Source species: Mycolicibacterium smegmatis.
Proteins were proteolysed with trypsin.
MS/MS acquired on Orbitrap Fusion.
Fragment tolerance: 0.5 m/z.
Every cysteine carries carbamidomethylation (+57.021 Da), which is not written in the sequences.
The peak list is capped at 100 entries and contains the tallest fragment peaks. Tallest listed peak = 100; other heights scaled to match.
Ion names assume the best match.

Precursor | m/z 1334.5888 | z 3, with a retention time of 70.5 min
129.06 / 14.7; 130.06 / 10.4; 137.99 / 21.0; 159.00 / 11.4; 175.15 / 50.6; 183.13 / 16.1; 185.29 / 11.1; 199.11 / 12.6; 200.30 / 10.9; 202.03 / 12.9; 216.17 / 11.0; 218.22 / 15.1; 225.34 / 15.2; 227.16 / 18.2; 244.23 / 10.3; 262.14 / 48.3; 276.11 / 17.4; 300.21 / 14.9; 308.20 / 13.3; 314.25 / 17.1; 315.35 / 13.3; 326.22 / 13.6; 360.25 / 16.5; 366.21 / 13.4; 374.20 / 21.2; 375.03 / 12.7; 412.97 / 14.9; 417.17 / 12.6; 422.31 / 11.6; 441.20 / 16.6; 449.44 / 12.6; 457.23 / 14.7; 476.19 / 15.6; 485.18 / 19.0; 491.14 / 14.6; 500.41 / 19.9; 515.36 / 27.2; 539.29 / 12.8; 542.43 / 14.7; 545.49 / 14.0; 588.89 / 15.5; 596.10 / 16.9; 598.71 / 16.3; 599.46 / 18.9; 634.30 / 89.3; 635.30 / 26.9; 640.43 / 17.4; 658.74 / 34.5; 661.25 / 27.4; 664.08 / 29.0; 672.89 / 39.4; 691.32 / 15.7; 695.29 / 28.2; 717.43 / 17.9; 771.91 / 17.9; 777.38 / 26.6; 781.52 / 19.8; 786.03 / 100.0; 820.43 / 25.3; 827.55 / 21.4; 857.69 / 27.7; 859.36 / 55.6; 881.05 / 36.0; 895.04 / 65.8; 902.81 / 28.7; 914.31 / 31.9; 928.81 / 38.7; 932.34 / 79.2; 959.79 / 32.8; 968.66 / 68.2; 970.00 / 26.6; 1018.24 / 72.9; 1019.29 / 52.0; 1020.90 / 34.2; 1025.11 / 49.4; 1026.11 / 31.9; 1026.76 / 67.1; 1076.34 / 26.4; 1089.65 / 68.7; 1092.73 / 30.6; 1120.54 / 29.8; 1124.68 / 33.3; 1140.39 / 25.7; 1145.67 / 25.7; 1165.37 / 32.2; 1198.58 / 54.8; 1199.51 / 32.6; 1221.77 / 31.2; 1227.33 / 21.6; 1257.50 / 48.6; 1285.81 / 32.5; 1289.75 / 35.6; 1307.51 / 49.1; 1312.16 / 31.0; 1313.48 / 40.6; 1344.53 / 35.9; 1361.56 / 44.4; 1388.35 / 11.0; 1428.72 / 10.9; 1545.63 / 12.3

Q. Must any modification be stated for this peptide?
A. Yes (oxidation on M17).

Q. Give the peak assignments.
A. {"b14(2+)": 786.03, "y6": 634.30, "b8": 932.34, "b19(2+)": 1089.65, "b17(2+)": 968.66, "b16(2+)": 895.04, "b15(2+)": 859.36, "y11": 1198.58, "y1": 175.15, "b18(2+)": 1025.11, "b11": 1257.50, "b2": 262.14, "y12": 1361.56, "b12(2+)": 672.89, "b23(3+)": 881.05, "b12": 1344.53, "y11+i": 1199.51, "b22(2+)": 1285.81, "b21(2+)": 1221.77, "b23-H2O(2+)": 1312.16, "b10": 1120.54, "b22(3+)": 857.69, "b5": 661.25, "y6+i": 635.30, "b20(2+)": 1140.39, "y2": 276.11, "y4": 476.19}

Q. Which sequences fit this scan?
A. NFRNEGVDSTHSPEFAM(ox)LETYQAYGDYNDSATVTR [near certain, 99%]

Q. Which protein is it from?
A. Lysine--tRNA ligase (lysS1, I7FU37), residues 272 to 306 (shared; other genes: 1).

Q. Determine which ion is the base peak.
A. m/z 786.03 is b14(2+): the first 14 residues (NFRNEGVDSTHSPE), charge 2+.

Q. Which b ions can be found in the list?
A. b2, b5, b8, b10, b11, b12, b14, b15, b16, b17, b18, b19, b20, b21, b22 and b23.

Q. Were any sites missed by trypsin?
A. 1, on the C-terminal side of R3.